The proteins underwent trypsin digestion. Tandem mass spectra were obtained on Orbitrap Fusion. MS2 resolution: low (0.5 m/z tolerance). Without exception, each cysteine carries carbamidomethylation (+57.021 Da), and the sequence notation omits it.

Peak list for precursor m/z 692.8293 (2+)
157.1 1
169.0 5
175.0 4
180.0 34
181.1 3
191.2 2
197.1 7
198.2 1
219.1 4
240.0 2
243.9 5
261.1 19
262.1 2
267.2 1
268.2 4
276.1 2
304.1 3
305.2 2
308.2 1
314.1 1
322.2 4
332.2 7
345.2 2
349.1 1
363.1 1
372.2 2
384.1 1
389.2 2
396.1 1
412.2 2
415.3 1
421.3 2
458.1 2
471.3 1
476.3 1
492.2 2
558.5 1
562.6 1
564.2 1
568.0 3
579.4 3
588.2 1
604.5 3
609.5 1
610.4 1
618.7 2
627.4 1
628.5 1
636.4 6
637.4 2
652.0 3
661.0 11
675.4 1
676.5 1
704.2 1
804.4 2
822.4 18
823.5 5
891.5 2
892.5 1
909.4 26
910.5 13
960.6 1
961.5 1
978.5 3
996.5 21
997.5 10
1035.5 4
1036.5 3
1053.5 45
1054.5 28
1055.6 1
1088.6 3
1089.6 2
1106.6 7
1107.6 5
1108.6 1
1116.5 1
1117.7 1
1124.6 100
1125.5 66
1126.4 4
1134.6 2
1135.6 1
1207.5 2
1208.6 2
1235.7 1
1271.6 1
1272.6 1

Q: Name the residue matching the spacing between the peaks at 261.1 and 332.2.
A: The separation is 71.1, consistent with alanine (A) at residue mass 71.0.

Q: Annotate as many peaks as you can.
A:
175.0 → y1
322.2 → y2
421.3 → y3
579.4 → y5
822.4 → y8
909.4 → y9
996.5 → y10
1053.5 → y11
1124.6 → y12
261.1 → b2
332.2 → b3
389.2 → b4
891.5 → y9-H2O
978.5 → y10-H2O
1106.6 → y12-H2O
823.5 → y8 13C
910.5 → y9 13C
997.5 → y10 13C
1054.5 → y11 13C
1125.5 → y12 13C

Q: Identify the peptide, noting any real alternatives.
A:
#1 LM[+15.9949]AGSSEGGSAVFR [high]

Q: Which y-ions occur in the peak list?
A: y1, y2, y3, y5, y8, y9, y10, y11 and y12.

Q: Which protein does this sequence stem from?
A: Aspartate--tRNA ligase 2, cytoplasmic (IBI1, Q9M084), residues 280 to 293 (not unique: other genes encoding it, 2).

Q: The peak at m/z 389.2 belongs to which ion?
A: The peak at m/z 389.2 comes from b4, that is, the first 4 residues (LMAG), charge 1+.

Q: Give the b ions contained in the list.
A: b2, b3 and b4.